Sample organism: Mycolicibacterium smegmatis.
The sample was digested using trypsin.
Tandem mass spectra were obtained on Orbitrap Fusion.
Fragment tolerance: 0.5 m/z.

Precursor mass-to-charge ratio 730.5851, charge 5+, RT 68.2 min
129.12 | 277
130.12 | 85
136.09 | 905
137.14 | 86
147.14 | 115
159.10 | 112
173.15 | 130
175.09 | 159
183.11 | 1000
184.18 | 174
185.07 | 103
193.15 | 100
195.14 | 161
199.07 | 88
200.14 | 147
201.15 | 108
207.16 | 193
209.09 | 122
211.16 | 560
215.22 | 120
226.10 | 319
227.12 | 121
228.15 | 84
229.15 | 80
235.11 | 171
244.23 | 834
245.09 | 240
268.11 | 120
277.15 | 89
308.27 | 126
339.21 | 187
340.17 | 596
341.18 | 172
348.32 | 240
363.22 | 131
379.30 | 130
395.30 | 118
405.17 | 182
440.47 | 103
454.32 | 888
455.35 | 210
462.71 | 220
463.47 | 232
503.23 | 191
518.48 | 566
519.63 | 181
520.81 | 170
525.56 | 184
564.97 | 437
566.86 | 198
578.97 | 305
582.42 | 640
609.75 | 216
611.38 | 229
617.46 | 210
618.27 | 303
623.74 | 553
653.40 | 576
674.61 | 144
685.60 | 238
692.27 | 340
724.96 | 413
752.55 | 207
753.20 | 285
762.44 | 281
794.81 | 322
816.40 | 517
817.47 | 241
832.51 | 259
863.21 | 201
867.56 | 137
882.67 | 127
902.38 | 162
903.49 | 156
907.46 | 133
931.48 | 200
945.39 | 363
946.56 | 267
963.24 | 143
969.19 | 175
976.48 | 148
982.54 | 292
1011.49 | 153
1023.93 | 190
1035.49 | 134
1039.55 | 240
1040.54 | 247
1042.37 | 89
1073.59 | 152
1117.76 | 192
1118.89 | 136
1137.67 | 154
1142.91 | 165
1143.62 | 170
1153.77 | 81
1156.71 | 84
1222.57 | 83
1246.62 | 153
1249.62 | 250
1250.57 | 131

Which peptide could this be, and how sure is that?
LPHGAYVELHQPLGPVDEHGHPIPLEYAGAPLPK, high

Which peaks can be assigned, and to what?
a2	183.11
imm(Y)	136.09
y4	454.32
y2	244.23
y6	582.42
y7	653.40
b2	211.16
b11^2+	623.74
y8	816.40
y9 or b26^3+	945.39
b22^3+	794.81
y2-18	226.10
y1-18	129.12
y8 isotope	817.47
a6	611.38
y4 isotope	455.35
y3-18	339.21
b4	405.17
y11-18	1137.67
y1	147.14
b2-18	193.15

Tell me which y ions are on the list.
y1, y2, y4, y6, y7 and y8.

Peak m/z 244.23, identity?
The peak at m/z 244.23 is y2: the last 2 residues (PK), charge 1+.

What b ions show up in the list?
b2, b4, b11 and b22.